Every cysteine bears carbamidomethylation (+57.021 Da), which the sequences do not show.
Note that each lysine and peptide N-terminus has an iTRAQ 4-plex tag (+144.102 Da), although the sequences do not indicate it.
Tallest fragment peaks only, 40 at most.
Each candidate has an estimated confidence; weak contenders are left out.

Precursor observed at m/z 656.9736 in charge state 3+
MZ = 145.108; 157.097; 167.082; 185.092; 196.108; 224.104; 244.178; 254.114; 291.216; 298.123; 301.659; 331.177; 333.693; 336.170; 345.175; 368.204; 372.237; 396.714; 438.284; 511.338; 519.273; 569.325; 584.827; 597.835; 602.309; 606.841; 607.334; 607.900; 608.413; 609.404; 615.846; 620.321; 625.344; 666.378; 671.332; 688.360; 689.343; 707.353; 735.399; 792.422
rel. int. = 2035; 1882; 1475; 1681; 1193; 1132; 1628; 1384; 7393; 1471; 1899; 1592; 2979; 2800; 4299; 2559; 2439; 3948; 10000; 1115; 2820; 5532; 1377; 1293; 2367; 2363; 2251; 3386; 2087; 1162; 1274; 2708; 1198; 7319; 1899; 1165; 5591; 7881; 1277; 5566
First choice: VQM[+15.9949]TSPSSTGS[+79.9663]PMFK (secure, 98%)
Formula: C75[13C]6H134N19[15N]2O29PS2; Taxon: Homo sapiens
Interpreted peaks: 291.216 (y1 +K) | 438.284 (y2 +F) | 569.325 (y3 +M) | 666.378 (y4 +P) | 333.693 (y4++) | 244.178 (b1 +V) | 372.237 (b2 +Q) | 519.273 (b3 +M[+15.9949]) | 620.321 (b4 +T) | 707.353 (b5 +S) | 735.399 (y5-H3PO4) | 368.204 (y5-H3PO4++) | 792.422 (y6-H3PO4) | 396.714 (y6-H3PO4++) | 602.309 (b4-H2O) | 689.343 (b5-H2O) | 157.097 (internal SP-CO) | 167.082 (internal SP-H2O) | 185.092 (internal SP) | 145.108 (tag ion)

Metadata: Sampled organism(s): Homo sapiens. Sample details: strain: HCT116; material: cells; extract: IMAC phosphopeptide enrichment; itraq mix: metastatic clone (116, 117) and non-metastatic parent clone (114, 115). Digested with trypsin. Source instrument: LTQ Orbitrap Velos.